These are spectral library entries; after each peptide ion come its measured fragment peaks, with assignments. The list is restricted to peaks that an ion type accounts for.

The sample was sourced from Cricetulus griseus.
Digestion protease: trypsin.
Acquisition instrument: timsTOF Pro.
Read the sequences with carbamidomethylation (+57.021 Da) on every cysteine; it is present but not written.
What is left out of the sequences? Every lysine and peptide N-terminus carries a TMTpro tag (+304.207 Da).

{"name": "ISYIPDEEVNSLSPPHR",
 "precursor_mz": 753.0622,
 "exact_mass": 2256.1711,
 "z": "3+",
 "data": [[110.072, 48, "imm(H)"], [136.077, 42, "imm(Y)"], [158.092, 16, "y1-17"], [342.129, 12, "internal PDE"], [409.231, 5, "y3"], [418.299, 8, "b1"], [487.322, 11, "b2-18"], [489.253, 13, "y4-17"], [505.330, 15, "b2"], [506.285, 36, "y4"], [593.315, 21, "y5"], [640.399, 11, "a3"], [650.394, 10, "b3-18"], [668.392, 82, "b3"], [706.401, 16, "y6"], [781.477, 100, "b4"], [793.427, 23, "y7"], [907.470, 41, "y8"], [1006.546, 10, "y9"], [1135.597, 5, "y10"]]}
Match probability: 99%